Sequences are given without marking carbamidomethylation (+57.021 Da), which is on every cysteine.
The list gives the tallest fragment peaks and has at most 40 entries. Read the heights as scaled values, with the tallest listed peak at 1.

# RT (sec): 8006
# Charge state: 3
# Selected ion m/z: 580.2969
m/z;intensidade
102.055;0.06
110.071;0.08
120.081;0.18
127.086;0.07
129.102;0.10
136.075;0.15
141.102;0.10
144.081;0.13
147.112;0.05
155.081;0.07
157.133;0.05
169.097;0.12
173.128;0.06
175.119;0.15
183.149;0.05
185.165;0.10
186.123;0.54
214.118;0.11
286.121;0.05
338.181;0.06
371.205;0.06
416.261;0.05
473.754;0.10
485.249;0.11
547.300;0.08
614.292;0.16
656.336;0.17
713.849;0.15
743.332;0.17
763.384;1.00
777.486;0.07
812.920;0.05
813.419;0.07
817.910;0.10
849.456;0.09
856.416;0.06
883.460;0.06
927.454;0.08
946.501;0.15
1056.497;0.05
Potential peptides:
1. NVVDRVEALEEFYR | 99%
Formula: C77H119N21O25
Error: +0.2 ppm
Intensity explained: 67%
Bond coverage: 12 of 13
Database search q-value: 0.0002
Fragment matches:
- y12^2, 763.384
- a2, 186.123
- immonium F, 120.081
- y10^2, 656.336
- y5, 743.332
- y4, 614.292
- y1, 175.119
- immonium Y, 136.075
- y11^2, 713.849
- y3, 485.249
- b2, 214.118
- y7, 927.454
- y13^2 iso1, 813.419
- b8, 883.460
- y2, 338.181
- VDR internal, 371.205
- y6, 856.416
- immonium E, 102.055
- y13^2, 812.920
- y8, 1056.497

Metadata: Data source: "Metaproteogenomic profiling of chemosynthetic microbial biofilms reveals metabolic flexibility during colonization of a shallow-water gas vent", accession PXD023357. Sample conditions: organism: microbial mat metagenome (Epsilon- and Gammaproteobacteria); material: filamentous microbial biofilm; setting: shallow-water marine gas vent, about 3 m depth; extract: total protein, Laemmli buffer and urea, in-gel trypsin digest; method: label-free nanoLC-MS/MS, C18, Q Exactive HF, data-dependent acquisition. Proteolytic enzyme: trypsin.